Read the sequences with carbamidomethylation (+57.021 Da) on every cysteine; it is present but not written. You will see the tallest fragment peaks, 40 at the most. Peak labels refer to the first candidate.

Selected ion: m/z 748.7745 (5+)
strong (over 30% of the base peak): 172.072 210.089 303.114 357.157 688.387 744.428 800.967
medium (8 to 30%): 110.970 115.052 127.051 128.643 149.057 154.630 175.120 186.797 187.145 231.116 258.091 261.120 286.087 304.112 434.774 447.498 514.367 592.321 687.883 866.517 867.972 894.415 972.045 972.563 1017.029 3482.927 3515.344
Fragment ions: 175.12 = y1 +R | 514.37 = y4 +LIL | 866.52 = y7 +QSH | 687.88 = y12++ | 744.43 = y13++ +L | 800.97 = y14++ +L | 972.05 = y17++ +NDI | 172.07 = b2 +GN | 303.11 = b3 +M | 286.09 = b3-NH3 | 231.12 = int. MV
Putative IDs:
1) GNMVVLVHDSGDAEDEENDILLNGLSHQSHLILR, probability 0.90
Elemental formula: C158H255N47O56S
Calculated mass: 3738.8272 Da
Share of listed intensity explained: 47%
Bond coverage: 9 of 33
Taxon: Homo sapiens
Residues the ladder does not order: G1-N2, V4-E17, N18-I20, N23-H27, Q28-H30

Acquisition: Sample: Homo sapiens. The enzyme used for digestion was trypsin. Fragmentation used: HCD.